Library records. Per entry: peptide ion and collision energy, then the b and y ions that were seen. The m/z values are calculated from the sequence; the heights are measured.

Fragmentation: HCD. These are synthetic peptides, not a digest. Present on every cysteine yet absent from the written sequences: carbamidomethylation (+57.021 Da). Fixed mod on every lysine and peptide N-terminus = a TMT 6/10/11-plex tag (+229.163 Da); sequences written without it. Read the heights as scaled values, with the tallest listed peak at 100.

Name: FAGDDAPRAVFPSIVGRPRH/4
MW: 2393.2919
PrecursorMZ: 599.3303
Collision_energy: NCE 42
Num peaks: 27
156.077 85 y1
311.680 2 y5²⁺
312.178 2 y2
361.214 2 y6²⁺
377.239 35 b1
409.231 19 y3
448.276 20 b2
461.272 1 y8²⁺
505.297 15 b3
509.799 8 y9²⁺
530.275 17 b8²⁺
553.990 11 y15³⁺
565.793 21 b9²⁺
583.333 8 y10²⁺
615.327 39 b10²⁺
620.324 63 b4
622.353 7 y5
632.867 2 y11²⁺
668.386 6 y12²⁺
688.862 45 b11²⁺
695.048 2 b18³⁺
721.422 6 y6
735.351 100 b5
780.904 20 b13²⁺
806.388 19 b6
837.446 3 b14²⁺
1018.590 2 y9

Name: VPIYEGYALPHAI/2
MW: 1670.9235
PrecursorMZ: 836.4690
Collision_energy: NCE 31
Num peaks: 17
329.239 73 b1
340.198 20 y3
426.291 1 b2
437.251 100 y4
539.375 7 b3
550.335 6 y5
621.372 2 y6
702.439 6 b4
735.403 26 b11²⁺
770.922 14 b12²⁺
831.481 9 b5
841.457 2 y8
888.503 15 b6
1051.566 10 b7
1122.603 29 b8
1235.687 36 b9
1343.699 7 y12

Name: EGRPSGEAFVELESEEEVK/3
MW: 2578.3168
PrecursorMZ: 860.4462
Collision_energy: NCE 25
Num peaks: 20
376.276 67 y1
471.746 8 b7²⁺
475.344 33 y2
580.799 17 b9²⁺
604.387 33 y3
630.333 25 b10²⁺
694.854 75 b11²⁺
733.429 42 y4
751.396 50 b12²⁺
815.917 100 b13²⁺
859.433 33 b14²⁺
862.472 17 y5
923.955 42 b15²⁺
949.504 58 y6
988.476 42 b16²⁺
1052.997 50 b17²⁺
1078.547 33 y7
1102.531 25 b18²⁺
1191.631 17 y8
1320.673 8 y9

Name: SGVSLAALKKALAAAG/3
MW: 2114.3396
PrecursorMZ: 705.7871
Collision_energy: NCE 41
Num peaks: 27
147.076 17 y2
218.114 11 y3
289.151 6 y4
317.202 57 b1
374.224 57 b2
473.292 86 b3
560.324 80 b4
594.397 17 y8²⁺
643.416 74 b9²⁺
650.939 23 y9²⁺
673.408 69 b5
686.458 26 y10²⁺
721.977 14 y11²⁺
744.445 100 b6
778.519 37 y12²⁺
815.482 71 b7
822.035 71 y13²⁺
830.530 51 y7
857.563 40 b11²⁺
871.569 89 y14²⁺
900.080 23 y15²⁺
928.567 31 b8
1187.788 17 y8
1285.824 9 b9
1300.872 11 y9
1371.909 11 y10
1442.946 9 y11

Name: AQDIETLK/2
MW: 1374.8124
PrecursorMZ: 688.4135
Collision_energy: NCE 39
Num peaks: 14
301.207 38 b1
376.276 51 y1
429.266 21 b2
489.360 19 y2
544.293 100 b3
590.407 28 y3
657.377 20 b4
719.450 18 y4
786.419 26 b5
832.534 23 y5
887.467 15 b6
947.561 7 y6
1000.551 7 b7
1075.620 6 y7

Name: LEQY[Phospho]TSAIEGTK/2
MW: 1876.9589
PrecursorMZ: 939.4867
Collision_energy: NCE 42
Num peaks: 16
343.254 99 b1
376.276 79 y1
472.297 100 b2
477.323 24 y2
534.345 88 y3
600.355 59 b3
663.387 52 y4
776.472 22 y5
843.385 17 b4
847.509 12 y6
934.541 17 y7
944.433 10 b5
1031.465 11 b6
1035.588 13 y8
1102.502 15 b7
1215.586 10 b8

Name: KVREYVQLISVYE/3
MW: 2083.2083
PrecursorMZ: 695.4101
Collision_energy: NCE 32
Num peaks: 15
148.060 20 y1
311.124 85 y2
410.192 2 y3
421.802 1 b3²⁺
486.324 2 b4²⁺
497.224 1 y4
567.855 1 b5²⁺
587.428 2 b1
617.390 7 b6²⁺
681.419 69 b7²⁺
737.961 95 b8²⁺
794.503 48 b9²⁺
838.019 100 b10²⁺
887.553 15 b11²⁺
969.085 2 b12²⁺

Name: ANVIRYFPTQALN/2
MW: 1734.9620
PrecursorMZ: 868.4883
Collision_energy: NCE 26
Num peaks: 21
133.061 2 y1
246.145 2 y2
301.207 5 b1
415.250 3 b2
445.241 2 y4
514.319 3 b3
547.321 4 b7²⁺
595.848 2 b8²⁺
627.403 2 b4
643.341 12 y6
646.372 3 b9²⁺
710.401 23 b10²⁺
745.919 52 b11²⁺
783.504 2 b5
790.409 2 y7
802.462 100 b12²⁺
946.567 2 b6
1093.636 10 b7
1109.574 1 y9
1222.658 2 y10
1291.736 1 b9

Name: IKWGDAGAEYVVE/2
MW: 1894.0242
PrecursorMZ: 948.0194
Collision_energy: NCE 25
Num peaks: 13
247.129 4 y2
343.254 2 b1
509.261 1 y4
565.342 1 b6²⁺
629.371 3 b8²⁺
693.893 17 b9²⁺
700.512 1 b2
775.424 45 b10²⁺
824.959 100 b11²⁺
837.399 2 y8
874.493 70 b12²⁺
1058.640 4 b5
1386.778 1 b9

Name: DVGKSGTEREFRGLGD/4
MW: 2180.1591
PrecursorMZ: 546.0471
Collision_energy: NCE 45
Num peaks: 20
134.045 92 y1
191.066 65 y2
345.197 100 b1
429.776 81 b4²⁺
444.266 40 b2
463.601 12 b9³⁺
473.292 25 b5²⁺
475.246 24 y8²⁺
501.287 32 b3
501.803 65 b6²⁺
506.616 12 b10³⁺
552.327 24 b7²⁺
555.638 15 b11³⁺
612.997 50 y15³⁺
616.848 26 b8²⁺
618.802 8 y11²⁺
662.318 14 y12²⁺
664.341 73 y6
793.384 39 y7
832.954 9 b11²⁺

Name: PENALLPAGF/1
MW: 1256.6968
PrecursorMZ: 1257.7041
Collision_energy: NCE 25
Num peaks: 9
391.198 2 y4
456.266 3 b2
570.308 3 b3
641.346 8 b4
754.430 31 b5
867.514 100 b6
964.567 1 b7
1035.604 6 b8
1092.625 3 b9

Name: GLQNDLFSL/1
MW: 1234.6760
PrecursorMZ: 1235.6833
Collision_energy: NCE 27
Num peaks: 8
287.192 4 b1
400.276 12 b2
528.334 24 b3
642.377 16 b4
757.404 100 b5
870.488 66 b6
1017.557 83 b7
1104.589 40 b8